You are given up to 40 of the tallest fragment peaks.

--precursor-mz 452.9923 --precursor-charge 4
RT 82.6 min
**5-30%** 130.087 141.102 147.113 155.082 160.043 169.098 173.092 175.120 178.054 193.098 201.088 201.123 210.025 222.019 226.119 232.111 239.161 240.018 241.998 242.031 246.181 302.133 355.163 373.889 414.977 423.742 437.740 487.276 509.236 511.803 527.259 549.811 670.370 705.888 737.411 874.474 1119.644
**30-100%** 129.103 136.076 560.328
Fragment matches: 147.113 (y1), 246.181 (y2), 511.803 (y8(2+)), 1119.644 (y9), 560.328 (y9(2+)), 373.889 (y9(3+)), 670.370 (y11(2+)), 705.888 (y12(2+)), 201.088 (b2), 302.133 (b3), 129.103 (y1-H2O), 130.087 (y1-NH3), 509.236 (b6-H2O), 173.092 (a2), 141.102 (internal PA-CO), 169.098 (internal PA), 226.119 (internal PAG), 737.411 (internal PC(cam)IRPI), 136.076 (Y immonium)
Candidates:
* AETPAGYPC(cam)IRPIHVK, 0.99
PTMs: carbamidomethylation on C9; Monoisotopic mass: 1807.9403 Da; Intensity explained: 62%; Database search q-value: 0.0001; Observed mass: 1807.940 Da; Order taken from the database: A1-E2, G6-Y7, C9-H14

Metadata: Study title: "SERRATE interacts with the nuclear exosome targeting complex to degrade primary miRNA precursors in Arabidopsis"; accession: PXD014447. Sample from Arabidopsis thaliana. The digest was prepared with trypsin. The instrument in this experiment was Q Exactive.